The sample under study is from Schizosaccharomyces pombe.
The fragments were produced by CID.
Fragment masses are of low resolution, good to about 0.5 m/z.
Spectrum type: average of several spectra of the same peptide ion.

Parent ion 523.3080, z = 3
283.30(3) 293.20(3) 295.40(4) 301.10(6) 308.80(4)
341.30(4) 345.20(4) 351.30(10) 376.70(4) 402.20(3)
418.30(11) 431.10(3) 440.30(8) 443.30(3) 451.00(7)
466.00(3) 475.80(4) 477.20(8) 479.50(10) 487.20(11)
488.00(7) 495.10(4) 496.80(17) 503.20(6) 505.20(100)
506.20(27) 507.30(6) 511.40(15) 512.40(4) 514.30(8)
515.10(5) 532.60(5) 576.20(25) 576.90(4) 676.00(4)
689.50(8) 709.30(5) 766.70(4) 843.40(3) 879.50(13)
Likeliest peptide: ISTFLFGLLASSIAK (prob. 0.90)
Modifications: none; Chemical formula: C75H122N16O20; Calculated mass: 1566.9021 Da; Cleavages seen: 5 of 14; Organism: Schizosaccharomyces pombe
Peak identities:
- 345.20: y7^2
- 418.30: y4
- 440.30: b8^2
- 487.20: y5-H2O
- 496.80: b9^2
- 505.20: y5
- 506.20: y5 isotope
- 576.20: y6 or b11^2
- 689.50: y7
- 709.30: b6
- 879.50: b8